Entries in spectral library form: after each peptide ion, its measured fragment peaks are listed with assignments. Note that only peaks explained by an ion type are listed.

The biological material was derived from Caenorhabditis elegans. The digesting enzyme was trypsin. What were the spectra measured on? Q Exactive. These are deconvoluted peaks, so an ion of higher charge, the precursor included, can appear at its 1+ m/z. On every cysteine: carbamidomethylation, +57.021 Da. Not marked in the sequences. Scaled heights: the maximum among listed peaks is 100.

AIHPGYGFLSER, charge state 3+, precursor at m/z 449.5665
175.118	31	y1
322.186	24	b3
391.193	100	y3
504.278	47	y4
696.347	10	b7
708.357	9	y6
843.413	11	b8
Estimated probability: 99%

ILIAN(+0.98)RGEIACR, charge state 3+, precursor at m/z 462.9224
158.092	2	y1-NH3
175.118	5	y1
199.180	34	a2
227.175	14	b2
318.123	1	y2-NH3
422.708	2	y7-NH3^2
479.731	1	y8-H2O^2
519.273	3	y4
705.331	5	y6
861.434	25	y7
959.435	1	y8-NH3
976.461	53	y8
1030.473	3	y9-NH3
1047.500	46	y9
1142.561	2	y10-H2O
1160.584	100	y10
1273.667	49	y11
Estimated probability: 95%

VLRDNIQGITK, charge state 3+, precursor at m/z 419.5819
143.117	9	internal GI-CO
147.113	33	y1
171.113	2	internal GI
185.165	18	a2
187.145	4	internal IT-CO
197.128	4	internal IT-H2O
201.122	1	y4-NH3^2
213.158	2	b2
215.138	3	internal IT
230.150	11	y2-H2O
248.160	42	y2
254.149	2	internal GIT-H2O
272.161	2	internal GIT
291.154	2	b5-NH3^2
299.170	3	internal IQG
356.211	2	b6^2
400.216	2	internal QGIT
484.285	2	b4
499.264	2	internal LRDN
514.281	2	y9-NH3^2
528.316	3	y5-H2O
529.297	33	y5-NH3
546.324	16	y5
570.332	10	y10-H2O^2
570.820	5	y10-NH3^2
581.301	8	b5-NH3
598.330	100	b5
683.420	59	a6
711.413	11	b6
1044.576	16	y9
1157.665	36	y10
Estimated probability: 99%